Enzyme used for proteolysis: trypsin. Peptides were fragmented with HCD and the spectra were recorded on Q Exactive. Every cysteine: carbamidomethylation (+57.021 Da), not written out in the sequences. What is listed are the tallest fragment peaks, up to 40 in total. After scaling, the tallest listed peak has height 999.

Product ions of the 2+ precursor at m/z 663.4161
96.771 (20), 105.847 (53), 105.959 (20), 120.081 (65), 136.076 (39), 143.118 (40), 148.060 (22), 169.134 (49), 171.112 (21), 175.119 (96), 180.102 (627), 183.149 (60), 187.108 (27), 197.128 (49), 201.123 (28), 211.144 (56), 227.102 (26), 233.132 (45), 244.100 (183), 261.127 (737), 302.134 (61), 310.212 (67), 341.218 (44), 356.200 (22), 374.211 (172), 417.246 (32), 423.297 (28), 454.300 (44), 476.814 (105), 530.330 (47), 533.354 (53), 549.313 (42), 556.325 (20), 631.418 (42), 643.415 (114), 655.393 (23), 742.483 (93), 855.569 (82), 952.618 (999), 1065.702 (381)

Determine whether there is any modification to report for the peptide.
Yes, the peptide bears oxidation on M2.

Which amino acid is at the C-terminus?
R, that is, arginine.

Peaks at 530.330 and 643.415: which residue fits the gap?
A residue mass of 113.084, that of leucine or isoleucine (L/I), matches the observed gap of 113.085.

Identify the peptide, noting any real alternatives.
  LM(ox)LPLVLLLER, probability 0.99

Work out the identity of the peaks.
175.119 y1, 183.149 LP-CO internal, 197.128 b2-CH4SO, 211.144 LP internal, 233.132 a2, 261.127 b2, 310.212 b3-CH4SO, 356.200 b3-H2O, 374.211 b3, 417.246 y3, 423.297 LPLV internal, 476.814 y8^2+, 530.330 y4, 533.354 y9^2+, 631.418 p-CH4SO^2+, 643.415 y5, 742.483 y6, 855.569 y7, 952.618 y8, 1065.702 y9